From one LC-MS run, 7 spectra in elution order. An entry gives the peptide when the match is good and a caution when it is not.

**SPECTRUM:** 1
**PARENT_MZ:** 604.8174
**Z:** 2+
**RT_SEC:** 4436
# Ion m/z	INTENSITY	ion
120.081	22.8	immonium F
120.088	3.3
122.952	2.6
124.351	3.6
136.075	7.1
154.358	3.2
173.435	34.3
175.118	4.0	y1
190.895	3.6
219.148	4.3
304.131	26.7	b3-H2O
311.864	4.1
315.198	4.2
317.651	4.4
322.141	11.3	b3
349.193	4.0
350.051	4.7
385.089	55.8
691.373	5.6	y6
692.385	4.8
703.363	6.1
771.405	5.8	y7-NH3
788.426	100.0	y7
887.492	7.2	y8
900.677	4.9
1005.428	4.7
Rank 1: SSFVPSTSLQR (confidence 90%)
Mods: none; Chemical formula: C52H85N15O18; Observed mass: 1207.620 Da; Termini: one end was not made by the enzyme

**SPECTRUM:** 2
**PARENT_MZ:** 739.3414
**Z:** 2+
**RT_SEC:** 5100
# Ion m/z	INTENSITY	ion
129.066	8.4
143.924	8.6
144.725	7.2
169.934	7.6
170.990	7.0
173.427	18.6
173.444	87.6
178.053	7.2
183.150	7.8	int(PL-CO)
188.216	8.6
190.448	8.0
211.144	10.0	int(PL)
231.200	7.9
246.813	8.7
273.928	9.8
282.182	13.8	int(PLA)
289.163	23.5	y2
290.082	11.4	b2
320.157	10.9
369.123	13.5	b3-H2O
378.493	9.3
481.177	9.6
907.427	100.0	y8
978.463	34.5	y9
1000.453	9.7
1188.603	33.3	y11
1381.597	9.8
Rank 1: EC[Carbamidomethyl]PLAPSFTAN[Deamidated]NR (confidence 85%)
Mods: carbamidomethylation on C2 and deamidation on N11; Chemical formula: C62H96N18O22S; Observed mass: 1476.668 Da

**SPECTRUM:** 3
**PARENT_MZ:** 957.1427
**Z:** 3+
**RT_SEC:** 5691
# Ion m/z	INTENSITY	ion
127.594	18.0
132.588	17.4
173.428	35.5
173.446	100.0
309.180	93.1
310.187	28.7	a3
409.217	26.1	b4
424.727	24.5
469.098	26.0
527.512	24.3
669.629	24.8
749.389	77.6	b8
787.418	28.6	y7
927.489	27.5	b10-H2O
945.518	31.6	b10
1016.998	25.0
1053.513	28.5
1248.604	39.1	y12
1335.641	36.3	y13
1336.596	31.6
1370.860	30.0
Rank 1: LSHAGPSVPVTTDGTLSGSTESPVTDIDK with an M+1 precursor (confidence 60%)
Observed mass: 2868.406 Da (M+1 peak)

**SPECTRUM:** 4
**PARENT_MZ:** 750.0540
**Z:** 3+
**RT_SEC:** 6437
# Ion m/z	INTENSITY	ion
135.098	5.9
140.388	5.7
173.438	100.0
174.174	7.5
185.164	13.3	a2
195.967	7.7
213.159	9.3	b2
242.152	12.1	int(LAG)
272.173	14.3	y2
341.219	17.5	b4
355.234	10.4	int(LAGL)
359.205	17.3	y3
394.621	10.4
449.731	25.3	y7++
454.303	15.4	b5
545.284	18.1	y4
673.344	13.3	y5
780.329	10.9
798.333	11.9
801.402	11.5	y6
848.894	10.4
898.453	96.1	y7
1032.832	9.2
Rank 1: VLAGLVPAGGGGTGGGEPQQWSPR (confidence 90%)
Mods: none; Chemical formula: C98H154N30O31; Observed mass: 2247.140 Da; Termini: one end was not made by the enzyme

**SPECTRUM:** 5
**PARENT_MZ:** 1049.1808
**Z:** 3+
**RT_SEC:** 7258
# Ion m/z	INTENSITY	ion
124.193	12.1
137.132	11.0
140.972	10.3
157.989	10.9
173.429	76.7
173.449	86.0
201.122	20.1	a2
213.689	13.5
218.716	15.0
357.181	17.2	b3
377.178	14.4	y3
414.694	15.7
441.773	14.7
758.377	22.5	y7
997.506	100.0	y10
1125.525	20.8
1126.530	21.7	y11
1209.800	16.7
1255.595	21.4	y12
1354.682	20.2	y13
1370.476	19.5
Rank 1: DIQPPAC[Carbamidomethyl]LSQQENPVIVEEPAAGPQVSDR with an M+1 precursor (confidence 85%)
Mods: carbamidomethylation on C7; Chemical formula: C133H214N38O48S; Observed mass: 3144.521 Da (M+1 peak)

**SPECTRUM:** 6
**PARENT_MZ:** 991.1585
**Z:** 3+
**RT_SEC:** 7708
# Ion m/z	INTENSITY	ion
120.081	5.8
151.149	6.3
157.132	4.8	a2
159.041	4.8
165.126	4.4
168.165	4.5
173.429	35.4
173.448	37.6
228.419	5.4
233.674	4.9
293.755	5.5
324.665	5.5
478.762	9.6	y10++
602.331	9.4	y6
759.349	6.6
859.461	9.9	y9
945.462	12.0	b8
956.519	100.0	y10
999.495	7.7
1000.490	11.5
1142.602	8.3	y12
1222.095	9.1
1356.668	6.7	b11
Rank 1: ALSAWEMRPWQVGSGGDSVPGSLGGEALR with an M+1 precursor (confidence 60%)
Observed mass: 2970.454 Da (M+1 peak)

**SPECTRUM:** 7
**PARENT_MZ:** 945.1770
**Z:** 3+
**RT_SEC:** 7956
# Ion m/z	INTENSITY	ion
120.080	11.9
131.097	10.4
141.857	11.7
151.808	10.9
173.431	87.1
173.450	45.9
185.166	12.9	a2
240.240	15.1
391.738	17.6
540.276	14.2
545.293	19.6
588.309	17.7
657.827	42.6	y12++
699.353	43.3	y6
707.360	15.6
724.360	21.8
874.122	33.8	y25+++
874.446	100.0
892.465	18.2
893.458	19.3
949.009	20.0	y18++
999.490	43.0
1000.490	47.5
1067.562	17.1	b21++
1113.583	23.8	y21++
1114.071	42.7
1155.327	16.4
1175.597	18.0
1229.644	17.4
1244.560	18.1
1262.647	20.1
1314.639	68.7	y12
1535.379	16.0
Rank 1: VLPPSLPTMPALTSLPSSTDKPSGPWR with an M+1 precursor (confidence 60%)
Observed mass: 2832.509 Da (M+1 peak)

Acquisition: Sample species: Mus musculus. Testis lysate IP with SLX/SLXL1 antibody on protein A Dynabeads, on-bead trypsin digestion, C18 desalting, nano LC (C18 50 cm, 180 min gradient), Orbitrap Fusion, data-dependent CID. Sample conditions: material: testis lysate; treatment: SLX/SLXL1 antibody immunoprecipitation. Protease for the digest: trypsin. Fragmentation was done with HCD.